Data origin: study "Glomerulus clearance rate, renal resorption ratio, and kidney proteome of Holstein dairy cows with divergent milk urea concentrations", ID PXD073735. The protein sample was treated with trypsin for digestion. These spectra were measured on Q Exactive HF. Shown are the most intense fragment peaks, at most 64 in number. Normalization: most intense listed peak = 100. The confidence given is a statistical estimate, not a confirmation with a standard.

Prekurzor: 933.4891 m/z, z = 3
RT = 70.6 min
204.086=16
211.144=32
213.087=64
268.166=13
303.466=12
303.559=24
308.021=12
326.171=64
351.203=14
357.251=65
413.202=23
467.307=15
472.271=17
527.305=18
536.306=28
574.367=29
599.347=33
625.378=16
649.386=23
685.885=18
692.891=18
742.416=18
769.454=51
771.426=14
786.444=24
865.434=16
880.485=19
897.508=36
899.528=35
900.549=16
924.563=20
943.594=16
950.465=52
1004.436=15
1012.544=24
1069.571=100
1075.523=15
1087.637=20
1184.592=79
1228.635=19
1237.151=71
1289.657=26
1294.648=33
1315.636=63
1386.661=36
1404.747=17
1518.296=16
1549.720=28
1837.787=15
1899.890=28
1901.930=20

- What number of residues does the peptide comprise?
  Number of residues: 26.

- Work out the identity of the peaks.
  357.251 y3 | 599.347 y5 | 769.454 y7 | 897.508 y8 | 1012.544 y9 | 1069.571 y10 | 1184.592 y11 | 1315.636 y12 | 1386.661 y13 | 1549.720 y14 | 1899.890 y18 | 950.465 y18²⁺ | 1075.523 y20²⁺ | 1237.151 y23²⁺ | 1294.648 y24²⁺ | 211.144 b2 | 326.171 b3 | 536.306 b5 | 649.386 b6 | 899.528 b8 | 527.305 b10²⁺ | 625.378 b12²⁺ | 742.416 b14²⁺ | 1901.930 b18 | 880.485 y8-NH3 | 1228.635 y23-NH3²⁺ | 213.087 int(PD) | 351.203 int(PGPV) | 574.367 int(PLILH)

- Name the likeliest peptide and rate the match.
  LPDPLILHPGPVYAMDGDQGINQPIK (very high, 99%)

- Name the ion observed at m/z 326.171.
  Peak at m/z 326.171, assigned b3: the first 3 residues (LPD), charge 1+.

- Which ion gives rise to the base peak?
  m/z 1069.571 is assigned as y10, that is, the last 10 residues (GDQGINQPIK), charge 1+.

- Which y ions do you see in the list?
  y3, y5, y7, y8, y9, y10, y11, y12, y13, y14, y18, y20, y23 and y24.